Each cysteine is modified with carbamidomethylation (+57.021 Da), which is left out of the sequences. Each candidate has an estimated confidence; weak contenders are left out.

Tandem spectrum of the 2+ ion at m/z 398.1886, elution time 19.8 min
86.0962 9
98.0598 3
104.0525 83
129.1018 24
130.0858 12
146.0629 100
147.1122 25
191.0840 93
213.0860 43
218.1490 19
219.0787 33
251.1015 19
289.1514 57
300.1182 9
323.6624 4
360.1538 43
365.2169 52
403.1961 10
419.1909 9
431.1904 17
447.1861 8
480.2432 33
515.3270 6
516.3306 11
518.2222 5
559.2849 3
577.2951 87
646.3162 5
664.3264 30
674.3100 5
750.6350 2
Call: MSPDFAK (high)
Elemental formula: C35H54N8O11S | Mass error: -0.8 ppm | Share of listed intensity explained: 79% | Source protein: Cytochrome bc1 complex cytochrome b subunit (MSMEG_4263, A0R052) | Position in protein: 1-7 | Organism: Mycolicibacterium smegmatis | Measured neutral mass: 794.363 Da | Order not shown by the fragments: none
Assigned peaks:
147.11,y1
218.15,y2
365.22,y3
480.24,y4
577.30,y5
289.15,y5++
664.33,y6
219.08,b2
129.10,y1-H2O
130.09,y1-NH3
559.28,y5-H2O
646.32,y6-H2O
323.66,y6-H2O++
191.08,a2
213.09,internal PD
300.12,internal SPD
360.15,internal PDF
431.19,internal PDFA
447.19,internal SPDF
104.05,imm. M

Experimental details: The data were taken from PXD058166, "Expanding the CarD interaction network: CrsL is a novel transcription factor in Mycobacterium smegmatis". organism=Mycolicibacterium smegmatis. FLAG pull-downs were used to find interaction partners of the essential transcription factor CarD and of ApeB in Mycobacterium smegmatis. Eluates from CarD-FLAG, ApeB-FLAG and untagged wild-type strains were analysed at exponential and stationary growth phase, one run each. Sample conditions: material: cells; genotype: ApeB-FLAG; treatment: anhydrotetracycline induction; dose: 10 ng/mL anhydrotetracycline; time: stationary phase (24 h); medium: Middlebrook 7H9 with 0.2% glycerol and 0.05% Tween 80; extract: anti-FLAG immunoprecipitation eluate. Protein digestion was performed with trypsin. MS2 spectra: HCD, acquired on Orbitrap Fusion Lumos.